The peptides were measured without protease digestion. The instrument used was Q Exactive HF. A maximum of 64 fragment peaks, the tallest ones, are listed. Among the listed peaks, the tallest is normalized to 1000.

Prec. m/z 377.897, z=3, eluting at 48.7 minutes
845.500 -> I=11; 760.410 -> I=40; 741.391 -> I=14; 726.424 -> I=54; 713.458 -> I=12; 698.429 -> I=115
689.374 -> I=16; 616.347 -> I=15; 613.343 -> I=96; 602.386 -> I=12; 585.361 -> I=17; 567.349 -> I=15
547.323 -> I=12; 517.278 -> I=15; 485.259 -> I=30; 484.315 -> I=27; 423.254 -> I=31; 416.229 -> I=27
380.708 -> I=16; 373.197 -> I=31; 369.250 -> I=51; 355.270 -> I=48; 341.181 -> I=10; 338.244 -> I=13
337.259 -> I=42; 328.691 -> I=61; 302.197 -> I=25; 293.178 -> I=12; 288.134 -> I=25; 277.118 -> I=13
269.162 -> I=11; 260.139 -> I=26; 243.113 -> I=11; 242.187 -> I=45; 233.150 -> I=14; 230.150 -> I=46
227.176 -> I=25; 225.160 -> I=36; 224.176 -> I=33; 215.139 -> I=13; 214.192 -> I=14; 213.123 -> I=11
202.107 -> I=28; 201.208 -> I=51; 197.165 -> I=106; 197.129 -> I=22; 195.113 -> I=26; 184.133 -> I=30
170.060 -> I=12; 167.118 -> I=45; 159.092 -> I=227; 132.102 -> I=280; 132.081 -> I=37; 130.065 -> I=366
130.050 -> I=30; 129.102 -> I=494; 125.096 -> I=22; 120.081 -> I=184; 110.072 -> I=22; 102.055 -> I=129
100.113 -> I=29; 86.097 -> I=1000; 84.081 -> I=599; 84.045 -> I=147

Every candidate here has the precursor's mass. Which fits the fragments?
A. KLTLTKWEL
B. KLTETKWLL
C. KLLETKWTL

Best fit: C
How many b and y ions does each candidate match? 2 for A, 2 for B and 8 for C.

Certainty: 0.99
Annotation: E-H2O immonium 84.045 | K-NH3 immonium 84.081 | L/I immonium 86.097 | E immonium 102.055 | y_1+ 132.102 | W immonium 159.092 | a_2+ 214.192 | y_2-H2O+ 215.139 | b_2-H2O+ 224.176 | b_2-NH3+ 225.160 | y_2+ 233.150 | b_2+ 242.187 | b_3-H2O+ 337.259 | b_3-NH3+ 338.244 | b_3+ 355.270 | internal-TKW 416.229 | b_4+ 484.315 | internal-TKWT 517.278 | y_4+ 547.323 | b_5-H2O+ 567.349 | b_5+ 585.361 | b_6+ 713.458